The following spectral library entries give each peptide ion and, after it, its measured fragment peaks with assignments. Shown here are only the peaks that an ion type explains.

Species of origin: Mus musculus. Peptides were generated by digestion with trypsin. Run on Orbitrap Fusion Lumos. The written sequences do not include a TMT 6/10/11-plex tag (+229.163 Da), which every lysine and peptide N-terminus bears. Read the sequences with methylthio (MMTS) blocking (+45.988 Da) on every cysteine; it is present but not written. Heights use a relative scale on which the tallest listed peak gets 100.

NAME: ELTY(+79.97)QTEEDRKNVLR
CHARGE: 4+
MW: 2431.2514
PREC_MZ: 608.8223
# mass|int|Ion
175.1189|48|y1
216.0420|43|imm Y(ph)
230.1702|24|intact tag
331.2181|7|a1
338.8961|50|y6+++
359.2131|29|b1
377.2384|23|y7+++
420.2527|27|y8+++
429.7900|9|y5++
463.2667|18|y9+++
472.2971|31|b2
496.9495|12|y10+++
499.3272|9|y6-NH3++
501.3149|7|y4
507.8409|8|y6++
555.3342|25|b3-H2O
556.8411|8|y7-NH3++
573.3448|44|b3
584.3262|53|prec-H3PO4++++
584.5765|70|prec-H3PO4++++ M+1
604.3177|59|prec-H2O++++
604.5679|100|prec-NH3++++
604.8182|75|prec-NH3++++ M+1
621.3628|14|y8-NH3++
685.8840|17|y9-NH3++
692.0225|9|y14+++
692.3564|15|y14+++ M+1
694.3964|6|y9++
715.6940|9|b13+++
736.4077|28|y10-NH3++
744.9205|15|y10++
753.3839|25|b14+++
798.3636|11|b4-H2O
800.4386|9|y11-NH3++
816.3740|18|b4
944.4320|14|b5
END
ID confidence: confident, 99%

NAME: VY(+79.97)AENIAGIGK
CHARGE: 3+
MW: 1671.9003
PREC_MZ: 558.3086
# mass|int|Ion
102.0550|3|imm E
201.0870|2|internal-AE
230.1703|22|intact tag
273.6946|2|y3++
301.2440|2|a1
329.2389|6|b1
376.2762|15|y1
433.2977|80|y2
546.3820|12|y3
572.2690|16|b2
603.4034|67|y4
615.3113|5|a3
643.3061|34|b3
674.4405|33|y5
744.3542|3|a4
772.3489|30|b4
858.3968|9|a5
868.3810|5|b5-H2O
869.3713|2|b5-NH3
886.3914|100|b5
971.4805|7|a6
999.4756|8|b6
1070.5128|3|b7
1110.5090|2|b8-NH3
1127.5338|10|b8
END
ID confidence: confident, 99%

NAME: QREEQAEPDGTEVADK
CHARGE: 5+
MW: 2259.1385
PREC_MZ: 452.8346
# mass|int|Ion
102.0549|25|imm E
141.0658|8|internal-GT-H2O
159.0763|5|internal-GT
185.0919|7|internal-PD-CO
213.0869|21|internal-PD
230.1700|39|intact tag
270.1083|17|internal-PDG
322.1897|8|b3++
371.1559|6|internal-PDGT
376.2756|99|y1
386.7110|39|b4++
442.2270|6|b5-NH3++
450.7404|82|b5++
486.2589|52|b6++
491.3024|100|y2
500.1986|13|internal-PDGTE
541.7745|6|b7-H2O++
550.7799|70|b7++
562.3394|63|y3
599.2667|5|internal-PDGTEV
626.3447|7|b3-NH3
647.8141|7|b9-H2O++
656.8199|23|b9++
661.4075|15|y4
676.3248|6|b10-H2O++
685.3307|19|b10++
726.8491|21|b11-H2O++
735.8542|7|b11++
755.3876|7|b4-NH3
772.4157|5|b4
790.4493|7|y5
800.3748|6|b12++
900.4719|8|b5
1100.5514|12|b7
END
ID confidence: confident, 99%

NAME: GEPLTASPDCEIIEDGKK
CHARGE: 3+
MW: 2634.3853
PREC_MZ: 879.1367
# mass|int|Ion
183.1491|7|internal-PL-CO
211.1438|8|internal-PL
213.0868|10|internal-PD
230.1700|100|intact tag
287.1917|10|b1
376.2756|45|y1
388.2390|18|a2
395.7810|51|y3++
416.2343|47|b2
453.2940|7|y4++
491.1262|11|internal-PDCE
517.8148|8|y5++
574.3570|7|y6++
574.8598|8|y6++ M+1
598.3755|7|a4
626.3707|18|b4
630.8996|7|y7++
709.4072|7|b5-H2O
727.4190|14|b5
769.9225|10|y9++
780.4449|7|b6-H2O
790.5551|25|y3
798.4562|19|b6
867.4772|5|b7-H2O
873.1325|6|prec-H2O+++
875.9592|8|y11++
876.4609|14|y11++ M+1
885.4871|34|b7
905.5814|16|y4
919.4732|9|y12++
1005.5172|7|y14++
1034.6246|16|y5
1097.5681|9|b9
1147.7078|11|y6
1375.6058|6|b11
END
ID confidence: confident, 99%

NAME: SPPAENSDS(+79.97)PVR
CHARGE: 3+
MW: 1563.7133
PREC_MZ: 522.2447
# mass|int|Ion
102.0549|20|imm E
175.1188|37|y1
230.1700|34|intact tag
266.1497|8|internal-PPA
274.1870|6|y2
317.2019|100|b1
371.2397|50|y3
395.1924|7|internal-PPAE
414.2545|26|b2
440.2613|24|y4-H3PO4
538.2374|10|y4
554.3492|27|a4
555.2878|35|y5-H3PO4
582.3441|100|b4
642.3198|33|y6-H3PO4
653.2647|10|y5
683.3915|9|a5
711.3865|49|b5
740.2956|15|y6
756.3624|32|y7-H3PO4
825.4287|7|b6
837.3123|11|y7-NH3
854.3388|17|y7
885.4040|10|y8-H3PO4
END
ID confidence: confident, 99%